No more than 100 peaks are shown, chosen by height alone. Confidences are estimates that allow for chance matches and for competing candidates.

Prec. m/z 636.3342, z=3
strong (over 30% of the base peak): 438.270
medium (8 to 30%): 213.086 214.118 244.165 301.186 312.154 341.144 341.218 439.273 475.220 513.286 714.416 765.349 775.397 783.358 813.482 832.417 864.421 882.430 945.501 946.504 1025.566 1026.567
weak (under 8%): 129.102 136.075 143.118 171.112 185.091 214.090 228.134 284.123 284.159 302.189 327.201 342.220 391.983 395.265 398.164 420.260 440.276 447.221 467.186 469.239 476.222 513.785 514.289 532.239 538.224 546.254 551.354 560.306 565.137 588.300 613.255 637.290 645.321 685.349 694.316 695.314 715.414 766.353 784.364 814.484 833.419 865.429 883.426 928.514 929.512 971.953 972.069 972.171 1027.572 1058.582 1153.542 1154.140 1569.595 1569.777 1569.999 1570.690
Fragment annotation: 244.17 -> y2+; 341.22 -> y3+; 438.27 -> y4+; 551.35 -> y5+; 714.42 -> y6+; 813.48 -> y7+; 928.51 -> y8+; 1025.57 -> y9+; 513.29 -> y9++; 171.11 -> b2+; 228.13 -> b3+; 783.36 -> b10+; 882.43 -> b11+; 129.10 -> y1-H2O+; 420.26 -> y4-H2O+; 765.35 -> b10-H2O+; 864.42 -> b11-H2O+; 143.12 -> a2+; 185.09 -> int PD-CO; 213.09 -> int PD; 284.12 -> int PGE; 312.15 -> int VPD; 341.14 -> int GPGE; 475.22 -> int PDVY; 588.30 -> int PDVYI; 685.35 -> int PDVYIP; 136.08 -> Imm-Y; 214.09 -> int PD 13C; 342.22 -> y3+ 13C; 439.27 -> y4+ 13C; 440.28 -> y4+ 13C2; 476.22 -> int PDVY 13C; 513.79 -> y9++ 13C; 514.29 -> y9++ 13C2; 715.41 -> y6+ 13C; 766.35 -> b10-H2O+ 13C; 784.36 -> b10+ 13C; 814.48 -> y7+ 13C; 865.43 -> b11-H2O+ 13C; 883.43 -> b11+ 13C; 929.51 -> y8+ 13C; 1026.57 -> y9+ 13C; 1027.57 -> y9+ 13C2
Proposed peptide: AVGASGPGEGVPDVYIPPPK
Estimated confidence: high
PTMs: none; Calculated monoisotopic mass: 1905.9836 Da; Precursor error: -1.5 ppm; Backbone bonds with an ion: 11 of 19; Observed mass: 1905.981 Da; Stretches of unproven order: A1-V2, A4-G10, P19-K20
Likely also present: VNILGPDYVPGK (2+, m/z 636.35): 214.12 -> b2+; 301.19 -> y3+; 327.20 -> b3+; 775.40 -> y7+; 832.42 -> y8+; 945.50 -> y9+; 1058.58 -> y10+

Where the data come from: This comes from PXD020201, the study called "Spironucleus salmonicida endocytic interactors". The sample was taken from Spironucleus salmonicida. The study looks at the endocytic system of Giardia lamblia and related metamonads, including clathrin heavy chain (CHC) and light chain across lineages. For Spironucleus salmonicida, HA-tagged CHC interactors were identified by native (non-cross-linked) co-immunoprecipitation, with co-IPs from non-transgenic wild-type parasites as controls. Protein cleavage by trypsin. Acquisition instrument: Orbitrap Fusion Lumos.